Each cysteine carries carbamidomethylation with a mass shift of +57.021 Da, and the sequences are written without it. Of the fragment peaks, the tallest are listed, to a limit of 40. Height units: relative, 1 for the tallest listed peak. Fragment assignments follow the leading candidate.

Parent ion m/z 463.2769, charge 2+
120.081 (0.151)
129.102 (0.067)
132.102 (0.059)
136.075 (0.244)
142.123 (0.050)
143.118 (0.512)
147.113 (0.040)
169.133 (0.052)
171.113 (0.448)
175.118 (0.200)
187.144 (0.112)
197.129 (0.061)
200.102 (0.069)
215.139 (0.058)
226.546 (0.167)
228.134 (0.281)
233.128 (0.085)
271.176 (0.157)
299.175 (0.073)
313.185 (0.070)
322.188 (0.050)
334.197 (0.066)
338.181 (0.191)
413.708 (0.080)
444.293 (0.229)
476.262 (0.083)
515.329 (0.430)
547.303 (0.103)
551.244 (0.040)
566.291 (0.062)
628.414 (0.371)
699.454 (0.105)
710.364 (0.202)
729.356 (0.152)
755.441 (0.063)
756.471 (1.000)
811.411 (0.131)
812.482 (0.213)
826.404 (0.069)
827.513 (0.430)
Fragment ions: no ion series assigned
Ranking: unknown

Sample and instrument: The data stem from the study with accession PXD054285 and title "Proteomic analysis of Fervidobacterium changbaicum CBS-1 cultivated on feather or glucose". Sample: Fervidobacterium changbaicum. Experimental condition: strain: CBS-1; genome: CP026721. The digestion used trypsin. Data were collected on Orbitrap Exploris 480.